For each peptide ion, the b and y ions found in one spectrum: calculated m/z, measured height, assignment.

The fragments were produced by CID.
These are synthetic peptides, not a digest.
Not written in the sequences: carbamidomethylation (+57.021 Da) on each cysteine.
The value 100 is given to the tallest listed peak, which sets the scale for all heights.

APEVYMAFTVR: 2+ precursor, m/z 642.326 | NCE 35
274.187 [4] "y2"
297.174 [1] "y5^2"
298.140 [16] "b3"
362.694 [1] "y6^2"
375.235 [16] "y3"
397.208 [21] "b4"
444.226 [3] "y7^2"
522.303 [31] "y4"
558.281 [3] "y9^2"
560.271 [18] "b5"
593.341 [38] "y5"
606.808 [38] "y10^2"
691.312 [17] "b6"
724.381 [44] "y6"
762.349 [15] "b7"
887.444 [100] "y7"
909.417 [9] "b8"
986.513 [30] "y8"
1010.465 [1] "b9"
1109.534 [1] "b10"
1115.555 [18] "y9"
1212.608 [1] "y10"

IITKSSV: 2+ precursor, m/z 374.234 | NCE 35
118.086 [1] "y1"
205.118 [1] "y2"
210.626 [1] "y4^2"
227.175 [32] "b2"
228.663 [1] "b4^2"
261.150 [1] "y5^2"
292.150 [1] "y3"
315.695 [1] "b6^2"
317.692 [1] "y6^2"
328.223 [1] "b3"
420.245 [1] "y4"
456.318 [1] "b4"
521.293 [100] "y5"
543.350 [1] "b5"
630.382 [1] "b6"
634.377 [5] "y6"

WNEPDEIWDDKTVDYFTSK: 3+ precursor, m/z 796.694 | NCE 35
234.145 [1] "y2"
301.130 [3] "b2"
323.166 [1] "y5^2"
335.193 [1] "y3"
380.679 [1] "y6^2"
430.172 [8] "b3"
430.213 [8] "y7^2"
482.261 [3] "y4"
527.225 [2] "b4"
544.785 [4] "y9^2"
602.298 [10] "y10^2"
642.252 [8] "b5"
645.324 [12] "y5"
659.812 [8] "y11^2"
714.807 [6] "b11^2"
752.851 [39] "y12^2"
760.351 [44] "y6"
765.331 [29] "b12^2"
809.393 [8] "y13^2"
859.420 [10] "y7"
872.378 [3] "b14^2"
884.378 [5] "b7"
953.910 [3] "b15^2"
960.467 [10] "y8"
979.955 [100] "y16^2"
1027.444 [4] "b16^2"
1044.476 [44] "y17^2"
1070.458 [6] "b8"
1077.968 [8] "b17^2"
1088.562 [6] "y9"
1101.497 [29] "y18^2"
1185.485 [4] "b9"
1300.512 [1] "b10"
1318.616 [1] "y11"
1504.695 [1] "y12"
1743.750 [1] "b14"

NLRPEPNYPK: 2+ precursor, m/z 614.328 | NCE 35
228.134 [2] "b2"
244.166 [31] "y2"
354.195 [1] "b6^2"
374.187 [1] "y6^2"
384.235 [20] "b3"
407.229 [10] "y3"
411.217 [2] "b7^2"
422.714 [1] "y7^2"
481.288 [7] "b4"
492.749 [11] "b8^2"
500.764 [3] "y8^2"
521.272 [1] "y4"
541.275 [5] "b9^2"
557.306 [3] "y9^2"
610.331 [1] "b5"
618.325 [4] "y5"
707.383 [2] "b6"
747.367 [1] "y6"
821.426 [31] "b7"
844.420 [21] "y7"
984.490 [100] "b8"
1000.521 [2] "y8"
1081.542 [1] "b9"
1113.605 [1] "y9"

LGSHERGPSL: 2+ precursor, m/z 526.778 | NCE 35
171.113 [1] "b2"
219.134 [2] "y2"
258.145 [2] "b3"
316.187 [7] "y3"
340.677 [1] "b6^2"
369.188 [2] "b7^2"
373.208 [7] "y4"
395.204 [15] "b4"
398.209 [100] "y7^2"
417.714 [16] "b8^2"
441.725 [87] "y8^2"
461.230 [94] "b9^2"
470.236 [82] "y9^2"
529.309 [1] "y5"
658.352 [52] "y6"
680.347 [17] "b6"
737.369 [13] "b7"
795.411 [13] "y7"
834.422 [1] "b8"
882.443 [6] "y8"
921.454 [1] "b9"
939.464 [7] "y9"

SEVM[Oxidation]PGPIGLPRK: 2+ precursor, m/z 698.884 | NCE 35
217.082 [6] "b2"
303.214 [1] "y2"
316.150 [10] "b3"
342.232 [10] "y6^2"
390.758 [1] "y7^2"
400.267 [14] "y3"
419.269 [3] "y8^2"
463.186 [12] "b4"
467.795 [19] "y9^2"
513.351 [3] "y4"
541.313 [18] "y10^2"
560.238 [1] "b5"
570.372 [18] "y5"
590.847 [22] "y11^2"
617.260 [3] "b6"
625.832 [2] "b12^2"
655.368 [6] "y12^2"
683.456 [3] "y6"
714.313 [1] "b7"
780.509 [9] "y7"
827.397 [5] "b8"
837.531 [6] "y8"
884.418 [1] "b9"
934.583 [100] "y9"
997.502 [8] "b10"
1081.619 [5] "y10"
1094.555 [2] "b11"
1180.687 [1] "y11"
1250.656 [1] "b12"
1309.730 [1] "y12"

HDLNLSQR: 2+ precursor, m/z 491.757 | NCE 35
175.119 [3] "y1"
240.614 [1] "b4^2"
252.150 [1] "y4^2"
253.093 [52] "b2"
297.156 [1] "b5^2"
303.178 [2] "y2"
309.172 [1] "y5^2"
340.672 [1] "b6^2"
366.177 [7] "b3"
390.210 [15] "y3"
404.701 [1] "b7^2"
423.227 [1] "y7^2"
480.220 [8] "b4"
503.294 [12] "y4"
593.304 [11] "b5"
617.337 [37] "y5"
680.336 [3] "b6"
730.421 [100] "y6"
808.395 [4] "b7"
845.448 [79] "y7"

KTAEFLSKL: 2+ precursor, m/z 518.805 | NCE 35
230.150 [7] "b2"
260.197 [18] "y2"
289.153 [1] "b5^2"
301.187 [2] "b3"
304.194 [1] "y5^2"
345.695 [2] "b6^2"
347.229 [24] "y3"
389.211 [3] "b7^2"
404.234 [2] "y7^2"
430.230 [22] "b4"
453.258 [43] "b8^2"
460.313 [13] "y4"
577.298 [14] "b5"
607.381 [25] "y5"
690.382 [59] "b6"
736.424 [10] "y6"
777.414 [93] "b7"
807.461 [44] "y7"
905.509 [32] "b8"
908.509 [100] "y8"

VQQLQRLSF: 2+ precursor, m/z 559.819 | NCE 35
166.086 [5] "y1"
228.134 [16] "b2"
253.118 [27] "y2"
261.655 [1] "y4^2"
325.685 [1] "y5^2"
356.193 [11] "b3"
366.202 [4] "y3"
377.222 [6] "b6^2"
382.227 [1] "y6^2"
433.764 [15] "b7^2"
446.256 [5] "y7^2"
469.277 [15] "b4"
477.280 [100] "b8^2"
510.285 [8] "y8^2"
522.303 [19] "y4"
597.336 [9] "b5"
650.362 [17] "y5"
753.437 [11] "b6"
763.446 [14] "y6"
866.521 [48] "b7"
891.505 [48] "y7"
953.553 [10] "b8"
1019.563 [1] "y8"

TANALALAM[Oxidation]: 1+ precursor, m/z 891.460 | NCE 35
287.135 [1] "b3"
350.174 [4] "y3"
358.172 [2] "b4"
421.212 [15] "y4"
471.256 [7] "b5"
534.296 [7] "y5"
542.293 [30] "b6"
605.333 [6] "y6"
655.377 [62] "b7"
719.376 [10] "y7"
726.414 [100] "b8"
790.413 [1] "y8"

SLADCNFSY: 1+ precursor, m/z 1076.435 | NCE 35
387.187 [3] "b4"
416.182 [2] "y3"
530.225 [4] "y4"
547.218 [8] "b5"
661.261 [16] "b6"
690.255 [13] "y5"
805.282 [13] "y6"
808.329 [100] "b7"
876.319 [35] "y7"
895.361 [90] "b8"
989.403 [1] "y8"